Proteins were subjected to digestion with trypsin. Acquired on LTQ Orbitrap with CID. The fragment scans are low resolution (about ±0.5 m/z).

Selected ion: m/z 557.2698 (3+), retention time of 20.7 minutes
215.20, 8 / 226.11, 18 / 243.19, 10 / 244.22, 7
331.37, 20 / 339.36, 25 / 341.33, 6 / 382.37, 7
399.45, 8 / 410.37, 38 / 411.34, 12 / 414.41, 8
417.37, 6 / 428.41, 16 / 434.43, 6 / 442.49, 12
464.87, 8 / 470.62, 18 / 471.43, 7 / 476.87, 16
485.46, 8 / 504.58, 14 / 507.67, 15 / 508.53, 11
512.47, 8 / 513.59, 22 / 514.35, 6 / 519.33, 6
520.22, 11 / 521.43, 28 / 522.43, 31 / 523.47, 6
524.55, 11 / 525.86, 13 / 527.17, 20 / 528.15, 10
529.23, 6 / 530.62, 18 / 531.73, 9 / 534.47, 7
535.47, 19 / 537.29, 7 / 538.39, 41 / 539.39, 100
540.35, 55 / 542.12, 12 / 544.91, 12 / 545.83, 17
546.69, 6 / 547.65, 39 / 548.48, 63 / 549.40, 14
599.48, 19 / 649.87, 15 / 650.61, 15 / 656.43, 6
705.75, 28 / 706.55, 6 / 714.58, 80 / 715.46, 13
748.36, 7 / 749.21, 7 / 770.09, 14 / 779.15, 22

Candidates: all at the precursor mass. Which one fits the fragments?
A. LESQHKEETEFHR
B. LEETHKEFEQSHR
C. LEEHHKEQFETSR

B fits best. A count of matched b and y ions gives 6 for A, 12 for B and 6 for C.

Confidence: 0.99
Ions assigned: 215.20 (a2+) | 243.19 (b2+) | 434.43 (b7++) | 507.67 (b8++) | 527.17 (y4+) | 530.62 (y8++) | 599.48 (y9++) | 649.87 (y10++) | 656.43 (y5+) | 714.58 (y11++) | 748.36 (b12++) | 779.15 (y12++)